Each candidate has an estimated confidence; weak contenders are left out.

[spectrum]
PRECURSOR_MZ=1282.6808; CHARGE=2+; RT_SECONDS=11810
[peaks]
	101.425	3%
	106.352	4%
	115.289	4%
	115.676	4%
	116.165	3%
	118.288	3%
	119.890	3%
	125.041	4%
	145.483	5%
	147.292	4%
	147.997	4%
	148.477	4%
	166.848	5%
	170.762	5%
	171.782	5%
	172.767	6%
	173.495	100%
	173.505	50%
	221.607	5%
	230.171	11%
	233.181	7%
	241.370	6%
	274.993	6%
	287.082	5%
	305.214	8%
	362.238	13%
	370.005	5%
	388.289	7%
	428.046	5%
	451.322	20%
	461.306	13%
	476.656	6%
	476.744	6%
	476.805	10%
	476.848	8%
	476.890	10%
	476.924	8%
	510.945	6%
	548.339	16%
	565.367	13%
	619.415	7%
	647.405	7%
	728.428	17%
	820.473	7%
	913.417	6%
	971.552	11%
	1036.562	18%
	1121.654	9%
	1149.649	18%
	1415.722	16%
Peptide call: [TMTpro]-GVSVSSGTGLPDMTGSVYNK[TMTpro] (99%)
Mods: a TMTpro tag on the N-terminus and a TMTpro tag on K20; Molecular formula: C98[13C]14H184N24[15N]4O37S; Error: +0.8 ppm; Share of listed intensity explained: 35%; Bonds covered: 10 of 19; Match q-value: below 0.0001; Organism: Mus musculus; Observed mass: 2563.347 Da; Order not fixed by the main ion series: S5-G9, P11-T14, G15-V17
Fragment ions: whole tag at 305.214, b1 at 362.238, y1 at 451.322, b2 at 461.306, b3 at 548.339, y2 at 565.367, a4 at 619.415, b4 at 647.405, y3 at 728.428, y6 at 971.552, b9 at 1036.562, a10 at 1121.654, b10 at 1149.649, y10 at 1415.722

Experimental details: Source species: Mus musculus. The enzyme used for digestion was trypsin. Acquired on Orbitrap Fusion with HCD.